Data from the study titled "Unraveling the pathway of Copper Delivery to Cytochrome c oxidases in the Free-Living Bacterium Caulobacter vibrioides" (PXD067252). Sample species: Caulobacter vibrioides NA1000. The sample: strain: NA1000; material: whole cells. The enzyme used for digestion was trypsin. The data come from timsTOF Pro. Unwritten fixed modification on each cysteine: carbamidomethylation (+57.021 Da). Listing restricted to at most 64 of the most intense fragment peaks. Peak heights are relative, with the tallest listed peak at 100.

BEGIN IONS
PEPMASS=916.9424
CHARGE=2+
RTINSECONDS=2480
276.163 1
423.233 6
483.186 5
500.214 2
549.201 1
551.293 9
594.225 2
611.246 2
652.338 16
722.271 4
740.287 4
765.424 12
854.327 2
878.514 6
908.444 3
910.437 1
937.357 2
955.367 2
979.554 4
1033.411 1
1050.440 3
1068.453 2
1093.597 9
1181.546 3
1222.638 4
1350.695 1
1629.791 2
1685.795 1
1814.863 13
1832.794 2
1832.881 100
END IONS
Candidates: {"FGYDQENTLLTQFTR": 0.99}
Formula: C82H121N21O27 | Backbone bonds with an ion: 11 of 14 | Protein: OAR protein (CCNA_00974, A0A0H3C6X0) | Species: Caulobacter vibrioides | Residues the ladder does not order: G2-D4, T14-R15
Ion assignments:
1832.881  precursor
652.338  y5
765.424  y6
551.293  y4
1093.597  y9
878.514  y7
423.233  y3
483.186  b4
1222.638  y10
979.554  y8
722.271  b6-H2O
740.287  b6
1050.440  b9-H2O
1181.546  b10
594.225  b5-NH3
611.246  b5
955.367  b8
1068.453  b9
854.327  b7
937.357  b8-H2O
1350.695  y11
276.163  y2
1685.795  y14